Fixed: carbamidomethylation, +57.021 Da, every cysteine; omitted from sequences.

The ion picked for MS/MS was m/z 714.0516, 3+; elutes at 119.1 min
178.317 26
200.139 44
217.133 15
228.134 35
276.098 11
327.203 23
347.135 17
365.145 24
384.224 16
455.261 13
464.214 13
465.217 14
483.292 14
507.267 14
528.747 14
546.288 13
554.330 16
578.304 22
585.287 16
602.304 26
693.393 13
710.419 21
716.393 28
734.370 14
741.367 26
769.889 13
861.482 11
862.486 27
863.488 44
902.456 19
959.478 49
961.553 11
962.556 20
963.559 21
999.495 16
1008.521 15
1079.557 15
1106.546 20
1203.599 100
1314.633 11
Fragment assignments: [(546.288, "y6"), (716.393, "y8 +GL"), (902.456, "y10 +GE"), (959.478, "y11 +G"), (1106.546, "y12 +F"), (1203.599, "y13 +P"), (602.304, "y13^2"), (228.134, "b2 +NI"), (327.203, "b3 +V"), (384.224, "b4 +G"), (455.261, "b5 +A"), (554.330, "b6 +V"), (710.419, "b8 +VG"), (1314.633, "y14-NH3"), (693.393, "b8-NH3"), (200.139, "a2")]
First choice: NIVGAVVGVQPFGGEGLSGTGPK - 99%
Molecular formula: C95H154N26O30 | Cleavages seen: 12 of 22 | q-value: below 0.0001 | Order taken from the database: N1-I2, V7-G8, V9-Q10, G14-E15, G16-L17, S18-K23

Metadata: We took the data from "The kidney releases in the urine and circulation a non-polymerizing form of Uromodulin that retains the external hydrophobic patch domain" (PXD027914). Recorded for this sample: organism: Homo sapiens; method: Orbitrap Fusion Lumos, trypsin digest, EThcD. enzyme=trypsin. For these spectra the fragmentation method was HCD.